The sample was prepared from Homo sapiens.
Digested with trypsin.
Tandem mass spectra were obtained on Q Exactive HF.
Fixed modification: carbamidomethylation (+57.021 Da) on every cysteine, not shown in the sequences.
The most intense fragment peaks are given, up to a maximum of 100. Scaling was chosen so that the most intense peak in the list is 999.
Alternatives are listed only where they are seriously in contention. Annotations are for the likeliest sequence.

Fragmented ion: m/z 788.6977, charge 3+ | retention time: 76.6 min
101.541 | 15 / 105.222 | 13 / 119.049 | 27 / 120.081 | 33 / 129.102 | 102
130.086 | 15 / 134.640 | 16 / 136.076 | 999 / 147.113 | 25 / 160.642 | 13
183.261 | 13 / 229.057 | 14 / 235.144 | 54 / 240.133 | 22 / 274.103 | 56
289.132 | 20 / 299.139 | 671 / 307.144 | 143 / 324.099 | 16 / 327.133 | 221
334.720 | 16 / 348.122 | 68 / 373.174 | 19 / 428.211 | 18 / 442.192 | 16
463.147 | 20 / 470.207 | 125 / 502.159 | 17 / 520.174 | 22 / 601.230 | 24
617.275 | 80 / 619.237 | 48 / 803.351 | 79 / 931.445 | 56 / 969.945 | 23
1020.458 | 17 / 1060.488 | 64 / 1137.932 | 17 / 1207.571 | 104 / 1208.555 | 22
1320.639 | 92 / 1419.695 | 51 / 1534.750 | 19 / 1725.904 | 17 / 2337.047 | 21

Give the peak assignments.
120.081 -> imm F; 129.102 -> y1-H2O; 130.086 -> y1-NH3; 136.076 -> imm Y; 147.113 -> y1; 274.103 -> int. GDT; 289.132 -> y2-H2O; 299.139 -> a2; 307.144 -> y2; 324.099 -> int. YC; 327.133 -> b2; 348.122 -> int. DTM; 373.174 -> int. VGDT; 463.147 -> int. DTMD; 470.207 -> y3; 617.275 -> y4; 803.351 -> y5; 931.445 -> y6; 969.945 -> y15^2; 1020.458 -> b16-H2O^2; 1060.488 -> y7; 1207.571 -> y8; 1320.639 -> y9; 1419.695 -> y10; 1534.750 -> y11

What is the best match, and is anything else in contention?
YYVGDTMDVLFEKWFYCK
Certainty: 0.99
Not ruled out: -

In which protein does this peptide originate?
3-hydroxyanthranilate 3,4-dioxygenase (HAAO, P46952), residues 118 to 135.

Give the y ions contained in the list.
y1, y2, y3, y4, y5, y6, y7, y8, y9, y10, y11 and y15.

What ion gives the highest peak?
The ion observed at m/z 136.076 is imm Y. It represents the immonium ion of tyrosine.

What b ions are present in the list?
b2.